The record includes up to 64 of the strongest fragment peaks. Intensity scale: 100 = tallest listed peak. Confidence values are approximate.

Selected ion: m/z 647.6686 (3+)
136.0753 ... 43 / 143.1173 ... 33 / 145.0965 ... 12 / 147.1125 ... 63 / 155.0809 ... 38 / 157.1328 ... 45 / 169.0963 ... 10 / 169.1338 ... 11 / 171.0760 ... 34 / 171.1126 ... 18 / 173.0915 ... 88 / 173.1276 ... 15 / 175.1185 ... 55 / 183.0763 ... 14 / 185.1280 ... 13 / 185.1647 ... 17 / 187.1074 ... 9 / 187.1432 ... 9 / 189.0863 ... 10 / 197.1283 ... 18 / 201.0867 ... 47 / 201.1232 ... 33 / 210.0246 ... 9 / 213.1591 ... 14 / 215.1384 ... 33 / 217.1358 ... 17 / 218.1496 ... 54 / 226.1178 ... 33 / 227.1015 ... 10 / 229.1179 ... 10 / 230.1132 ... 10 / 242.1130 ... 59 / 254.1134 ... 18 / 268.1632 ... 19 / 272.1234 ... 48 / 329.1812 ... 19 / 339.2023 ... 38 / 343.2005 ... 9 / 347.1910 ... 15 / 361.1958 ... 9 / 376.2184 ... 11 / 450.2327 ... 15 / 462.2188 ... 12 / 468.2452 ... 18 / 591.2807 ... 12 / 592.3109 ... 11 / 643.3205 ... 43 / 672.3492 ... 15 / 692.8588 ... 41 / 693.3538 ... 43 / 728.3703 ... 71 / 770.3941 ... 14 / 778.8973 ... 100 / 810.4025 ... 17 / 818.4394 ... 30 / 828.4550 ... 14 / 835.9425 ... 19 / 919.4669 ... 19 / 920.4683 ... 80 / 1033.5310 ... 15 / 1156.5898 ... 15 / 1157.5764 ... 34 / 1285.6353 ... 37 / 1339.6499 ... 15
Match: EAALTAVEEAQRPLDEAK
Confidence: very high, 99%
Modifications: none
Elemental formula: C82H137N23O31
Monoisotopic mass: 1939.9851 Da
Precursor mass error: -0.6 ppm
Explained intensity: 54%
Bond coverage: 13 of 17
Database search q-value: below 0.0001
Protein match: Uncharacterized protein (PANT1444_LOCUS7239, A0A7S0ED97)
Organism: Phaeocystis antarctica
Neutral mass: 1939.984 Da
Order not fixed by the main ion series: E1-A2, E9-Q11, P13-L14
Assignments:
136.0753 ... 43 none / 143.1173 ... 33 int AV-CO / 145.0965 ... 12 none / 147.1125 ... 63 y1+ / 155.0809 ... 38 none / 157.1328 ... 45 int AL-CO / 169.0963 ... 10 none / 169.1338 ... 11 none / 171.0760 ... 34 none / 171.1126 ... 18 int AV / 173.0915 ... 88 a2+ / 173.1276 ... 15 none / 175.1185 ... 55 none / 183.0763 ... 14 b2-H2O+ / 185.1280 ... 13 int AL / 185.1647 ... 17 none / 187.1074 ... 9 none / 187.1432 ... 9 int LT-CO / 189.0863 ... 10 none / 197.1283 ... 18 int LT-H2O / 201.0867 ... 47 b2+ / 201.1232 ... 33 y2-NH3+ / 210.0246 ... 9 none / 213.1591 ... 14 none / 215.1384 ... 33 int LT / 217.1358 ... 17 none / 218.1496 ... 54 y2+ / 226.1178 ... 33 none / 227.1015 ... 10 none / 229.1179 ... 10 int VE / 230.1132 ... 10 none / 242.1130 ... 59 none / 254.1134 ... 18 b3-H2O+ / 268.1632 ... 19 none / 272.1234 ... 48 b3+ / 329.1812 ... 19 y3-H2O+ / 339.2023 ... 38 none / 343.2005 ... 9 none / 347.1910 ... 15 y3+ / 361.1958 ... 9 none / 376.2184 ... 11 none / 450.2327 ... 15 none / 462.2188 ... 12 y4+ / 468.2452 ... 18 b5-H2O+ / 591.2807 ... 12 none / 592.3109 ... 11 none / 643.3205 ... 43 y11++ / 672.3492 ... 15 y6+ / 692.8588 ... 41 y12++ / 693.3538 ... 43 none / 728.3703 ... 71 y13++ / 770.3941 ... 14 none / 778.8973 ... 100 y14++ / 810.4025 ... 17 none / 818.4394 ... 30 none / 828.4550 ... 14 y7+ / 835.9425 ... 19 none / 919.4669 ... 19 none / 920.4683 ... 80 none / 1033.5310 ... 15 none / 1156.5898 ... 15 y10+ / 1157.5764 ... 34 none / 1285.6353 ... 37 y11+ / 1339.6499 ... 15 none

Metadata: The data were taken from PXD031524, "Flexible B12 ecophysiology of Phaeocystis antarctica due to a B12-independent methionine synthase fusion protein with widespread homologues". Material from Phaeocystis antarctica was analysed. The protein sample was treated with trypsin for digestion. The measurements were made on Q Exactive.